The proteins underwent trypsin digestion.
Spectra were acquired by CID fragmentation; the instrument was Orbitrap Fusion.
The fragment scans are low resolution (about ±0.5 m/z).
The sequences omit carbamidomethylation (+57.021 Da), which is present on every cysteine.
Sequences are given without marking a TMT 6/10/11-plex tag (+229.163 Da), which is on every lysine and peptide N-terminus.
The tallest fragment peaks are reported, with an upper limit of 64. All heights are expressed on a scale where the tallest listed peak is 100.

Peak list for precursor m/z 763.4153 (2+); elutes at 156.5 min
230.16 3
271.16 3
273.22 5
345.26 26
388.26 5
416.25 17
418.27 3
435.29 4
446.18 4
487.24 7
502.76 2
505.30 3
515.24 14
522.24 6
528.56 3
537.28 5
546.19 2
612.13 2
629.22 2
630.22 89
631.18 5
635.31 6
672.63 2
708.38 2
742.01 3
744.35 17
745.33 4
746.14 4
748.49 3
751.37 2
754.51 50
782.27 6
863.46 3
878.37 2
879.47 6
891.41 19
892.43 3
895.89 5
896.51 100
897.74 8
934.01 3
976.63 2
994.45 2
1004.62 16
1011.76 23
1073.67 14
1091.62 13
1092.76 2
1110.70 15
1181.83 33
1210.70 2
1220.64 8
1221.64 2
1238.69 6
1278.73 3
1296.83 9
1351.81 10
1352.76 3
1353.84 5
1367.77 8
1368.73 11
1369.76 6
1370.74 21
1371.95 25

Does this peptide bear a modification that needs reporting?
Negative.

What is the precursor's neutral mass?
The m/z less the proton mass (1.00728), all multiplied by 2, is 1524.816 Da.

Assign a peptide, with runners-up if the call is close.
DAVDNFLSFLR (confident, 99%)

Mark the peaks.
435.29  y3
522.24  y4
896.51  y7
1011.76  y8
1110.70  y9
1181.83  y10
345.26  b1
416.25  b2
515.24  b3
630.22  b4
744.35  b5
891.41  b6
1004.62  b7
1091.62  b8
1238.69  b9
1351.81  b10
271.16  y2-NH3
418.27  y3-NH3
505.30  y4-NH3
879.47  y7-NH3
1073.67  b8-H2O
1220.64  b9-H2O
388.26  a2
863.46  a6
976.63  a7
1210.70  a9
754.51  precursor-H2O++
631.18  b4 M+1
745.33  b5 M+1
892.43  b6 M+1
1352.76  b10 M+1

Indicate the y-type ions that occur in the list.
y3, y4, y7, y8, y9 and y10.